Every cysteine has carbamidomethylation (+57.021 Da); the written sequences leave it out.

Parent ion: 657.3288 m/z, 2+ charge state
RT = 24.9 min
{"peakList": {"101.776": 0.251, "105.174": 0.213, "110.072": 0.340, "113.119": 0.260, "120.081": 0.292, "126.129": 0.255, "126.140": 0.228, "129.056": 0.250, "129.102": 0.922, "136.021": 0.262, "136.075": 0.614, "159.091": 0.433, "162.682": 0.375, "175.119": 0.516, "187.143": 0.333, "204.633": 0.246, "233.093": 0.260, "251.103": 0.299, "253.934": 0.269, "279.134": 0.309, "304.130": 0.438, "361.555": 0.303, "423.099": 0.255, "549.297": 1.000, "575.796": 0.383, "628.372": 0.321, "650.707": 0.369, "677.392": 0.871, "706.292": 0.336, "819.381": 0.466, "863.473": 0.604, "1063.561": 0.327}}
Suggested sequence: YSAEWKSTVSR (99%)
Elemental formula: C58H88N16O19; Calculated mass: 1312.6412 Da; Share of listed intensity explained: 46%; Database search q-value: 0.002; Source protein: Isoleucine--tRNA ligase, cytoplasmic (IARS1, P41252); Protein's organism: Homo sapiens; Observed mass: 1312.643 Da; Order not shown by the fragments: A3-E4, S7-S10
What each peak is: 136.075: immonium Y; 159.091: immonium W; 175.119: y_1; 233.093: b_2-18; 251.103: b_2; 304.130: b_3-18; 549.297: y_5; 575.796: y_10(2+); 677.392: y_6; 863.473: y_7; 1063.561: y_9

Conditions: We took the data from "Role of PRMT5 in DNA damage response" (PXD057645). Organism of origin: Homo sapiens. Protease used: trypsin. The fragmentation method was HCD, and the measurements were made on Orbitrap Exploris 240.